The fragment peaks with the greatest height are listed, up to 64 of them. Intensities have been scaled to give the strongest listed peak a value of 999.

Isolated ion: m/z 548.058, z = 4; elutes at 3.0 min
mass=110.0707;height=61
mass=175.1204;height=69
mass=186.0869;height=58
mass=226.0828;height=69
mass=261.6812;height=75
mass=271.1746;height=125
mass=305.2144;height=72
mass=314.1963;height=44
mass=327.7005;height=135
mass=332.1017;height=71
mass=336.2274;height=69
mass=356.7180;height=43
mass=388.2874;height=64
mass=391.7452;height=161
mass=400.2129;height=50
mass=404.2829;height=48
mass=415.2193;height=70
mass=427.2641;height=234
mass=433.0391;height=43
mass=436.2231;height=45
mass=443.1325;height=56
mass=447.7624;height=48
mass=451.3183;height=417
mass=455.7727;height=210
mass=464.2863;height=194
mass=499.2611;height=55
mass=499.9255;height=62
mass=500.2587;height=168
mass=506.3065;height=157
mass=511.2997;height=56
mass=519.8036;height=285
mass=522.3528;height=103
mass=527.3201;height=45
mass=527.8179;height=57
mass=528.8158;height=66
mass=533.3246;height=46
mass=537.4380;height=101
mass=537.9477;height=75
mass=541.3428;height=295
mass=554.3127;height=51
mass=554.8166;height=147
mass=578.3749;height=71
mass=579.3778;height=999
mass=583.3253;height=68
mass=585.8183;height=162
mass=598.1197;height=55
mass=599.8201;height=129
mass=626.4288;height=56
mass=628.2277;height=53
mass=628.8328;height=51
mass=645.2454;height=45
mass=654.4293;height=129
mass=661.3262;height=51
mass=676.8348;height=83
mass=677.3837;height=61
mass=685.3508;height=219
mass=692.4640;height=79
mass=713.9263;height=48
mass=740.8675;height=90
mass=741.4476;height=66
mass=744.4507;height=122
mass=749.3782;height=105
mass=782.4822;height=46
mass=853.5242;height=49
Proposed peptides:
- [TMTpro]-VHIQAGQC[Carbamidomethyl]GNQIGAK[TMTpro]: 50%
- [TMTpro]-VHLQAGQC[Carbamidomethyl]GNQIGAK[TMTpro]: 50%
Observed mass: 2188.203 Da
Assigned peaks (top candidate):
mass=110.0707;height=61 immonium H
mass=175.1204;height=69 ?
mass=186.0869;height=58 int(GQ)
mass=226.0828;height=69 ?
mass=261.6812;height=75 y2^2
mass=271.1746;height=125 b2^2
mass=305.2144;height=72 tag ion
mass=314.1963;height=44 ?
mass=327.7005;height=135 ?
mass=332.1017;height=71 int(C[Carbamidomethyl]GN)
mass=336.2274;height=69 ?
mass=356.7180;height=43 ?
mass=388.2874;height=64 ?
mass=391.7452;height=161 b4^2
mass=400.2129;height=50 ?
mass=404.2829;height=48 b1
mass=415.2193;height=70 ?
mass=427.2641;height=234 b5^2
mass=433.0391;height=43 ?
mass=436.2231;height=45 ?
mass=443.1325;height=56 ?
mass=447.7624;height=48 ?
mass=451.3183;height=417 y1
mass=455.7727;height=210 b6^2
mass=464.2863;height=194 ?
mass=499.2611;height=55 ?
mass=499.9255;height=62 ?
mass=500.2587;height=168 ?
mass=506.3065;height=157 ?
mass=511.2997;height=56 ?
mass=519.8036;height=285 b7^2
mass=522.3528;height=103 y2
mass=527.3201;height=45 ?
mass=527.8179;height=57 ?
mass=528.8158;height=66 ?
mass=533.3246;height=46 ?
mass=537.4380;height=101 ?
mass=537.9477;height=75 ?
mass=541.3428;height=295 b2
mass=554.3127;height=51 ?
mass=554.8166;height=147 ?
mass=578.3749;height=71 ?
mass=579.3778;height=999 y3
mass=583.3253;height=68 ?
mass=585.8183;height=162 ?
mass=598.1197;height=55 ?
mass=599.8201;height=129 b8^2
mass=626.4288;height=56 a3
mass=628.2277;height=53 ?
mass=628.8328;height=51 ?
mass=645.2454;height=45 ?
mass=654.4293;height=129 b3
mass=661.3262;height=51 ?
mass=676.8348;height=83 b10-NH3^2
mass=677.3837;height=61 ?
mass=685.3508;height=219 b10^2
mass=692.4640;height=79 y4
mass=713.9263;height=48 ?
mass=740.8675;height=90 b11-NH3^2
mass=741.4476;height=66 ?
mass=744.4507;height=122 ?
mass=749.3782;height=105 b11^2
mass=782.4822;height=46 b4
mass=853.5242;height=49 b5

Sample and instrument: The sample was taken from Homo sapiens. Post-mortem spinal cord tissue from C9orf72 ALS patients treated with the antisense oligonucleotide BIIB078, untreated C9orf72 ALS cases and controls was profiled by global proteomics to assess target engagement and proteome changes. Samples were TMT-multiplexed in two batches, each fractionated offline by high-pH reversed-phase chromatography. Sample conditions: run type: fraction series; material: spinal cord tissue; extract: high-pH reversed-phase peptide fraction; fraction: 05. Protein cleavage by trypsin. The spectra come from Orbitrap Astral, and fragmentation was by HCD.